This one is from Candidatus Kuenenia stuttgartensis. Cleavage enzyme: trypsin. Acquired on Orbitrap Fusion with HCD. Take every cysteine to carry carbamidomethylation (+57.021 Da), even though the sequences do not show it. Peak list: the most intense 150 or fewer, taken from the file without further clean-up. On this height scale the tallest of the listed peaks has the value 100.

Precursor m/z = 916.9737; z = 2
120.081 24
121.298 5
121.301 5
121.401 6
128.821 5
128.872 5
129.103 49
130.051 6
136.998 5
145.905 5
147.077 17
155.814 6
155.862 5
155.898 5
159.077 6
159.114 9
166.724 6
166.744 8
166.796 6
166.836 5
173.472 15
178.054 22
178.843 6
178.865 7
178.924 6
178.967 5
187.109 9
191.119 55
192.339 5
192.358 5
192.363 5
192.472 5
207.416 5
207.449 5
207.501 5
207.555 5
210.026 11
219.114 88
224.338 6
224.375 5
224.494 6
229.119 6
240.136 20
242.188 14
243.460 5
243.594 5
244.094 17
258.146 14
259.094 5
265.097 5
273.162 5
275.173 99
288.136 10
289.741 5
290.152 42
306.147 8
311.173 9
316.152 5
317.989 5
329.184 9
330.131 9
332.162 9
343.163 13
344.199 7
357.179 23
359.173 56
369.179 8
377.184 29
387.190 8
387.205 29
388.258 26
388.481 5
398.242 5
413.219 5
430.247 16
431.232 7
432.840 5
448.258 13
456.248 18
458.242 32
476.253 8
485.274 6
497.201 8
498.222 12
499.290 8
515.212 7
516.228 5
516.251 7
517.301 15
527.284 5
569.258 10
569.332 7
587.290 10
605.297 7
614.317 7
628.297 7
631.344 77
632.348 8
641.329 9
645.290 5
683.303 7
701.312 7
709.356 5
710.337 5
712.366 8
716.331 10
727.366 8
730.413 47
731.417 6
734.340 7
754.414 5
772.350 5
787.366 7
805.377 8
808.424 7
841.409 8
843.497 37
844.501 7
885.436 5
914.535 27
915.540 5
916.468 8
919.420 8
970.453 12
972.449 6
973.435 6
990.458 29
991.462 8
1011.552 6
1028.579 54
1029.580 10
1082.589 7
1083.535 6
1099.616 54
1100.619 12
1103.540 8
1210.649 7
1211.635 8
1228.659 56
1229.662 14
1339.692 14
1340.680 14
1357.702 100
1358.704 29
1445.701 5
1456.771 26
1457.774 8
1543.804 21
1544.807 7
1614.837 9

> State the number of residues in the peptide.
The peptide is 17 residues long.

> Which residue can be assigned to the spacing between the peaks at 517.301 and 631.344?
That is a gap of 114.043, so it matches asparagine (N) (residue mass 114.043).

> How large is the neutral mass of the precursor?
1831.933 Da = 2 × (m/z − 1.00728).

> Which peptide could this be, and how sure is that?
* AFASVEEANALVNEIKQ | 0.99

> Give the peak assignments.
147.077: y1
275.173: y2
388.258: y3
517.301: y4
631.344: y5
730.413: y6
843.497: y7
914.535: y8
1028.579: y9
1099.616: y10
1228.659: y11
1357.702: y12
1456.771: y13
1543.804: y14
1614.837: y15
219.114: b2
290.152: b3
377.184: b4
476.253: b5
605.297: b6
734.340: b7
805.377: b8
919.420: b9
990.458: b10
1103.540: b11
1445.701: b14
130.051: y1-NH3
258.146: y2-NH3
499.290: y4-H2O
614.317: y5-NH3
1011.552: y9-NH3
1082.589: y10-NH3
1210.649: y11-H2O
1211.635: y11-NH3
1339.692: y12-H2O
1340.680: y12-NH3
359.173: b4-H2O
458.242: b5-H2O
587.290: b6-H2O
716.331: b7-H2O
787.366: b8-H2O
972.449: b10-H2O
973.435: b10-NH3
191.119: a2
448.258: a5
159.077: int(AS)
159.114: int(SV-CO)
187.109: int(SV)
229.119: int(VE)
242.188: int(IK)
244.094: int(NE)
259.094: int(EE)
288.136: int(FAS-H2O)
306.147: int(FAS)
316.152: int(SVE)
330.131: int(EEA)
343.163: int(VNE)
357.179: int(NEI)
387.190: int(ASVE)
398.242: int(NALV)
456.248: int(LVNE)
485.274: int(NEIK)
120.081: immonium F
632.348: y5 isotope
731.417: y6 isotope
844.501: y7 isotope
915.540: y8 isotope
991.462: b10 isotope
1029.580: y9 isotope
1100.619: y10 isotope
1229.662: y11 isotope
1358.704: y12 isotope
1457.774: y13 isotope
1544.807: y14 isotope

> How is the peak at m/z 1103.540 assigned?
You are looking at b11 at m/z 1103.540, which corresponds to the first 11 residues (AFASVEEANAL), charge 1+.

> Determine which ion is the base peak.
That's y12 at m/z 1357.702, in other words the last 12 residues (EEANALVNEIKQ), charge 1+.

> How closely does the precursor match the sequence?
Error +0.7 ppm vs. calculated m/z 916.9731.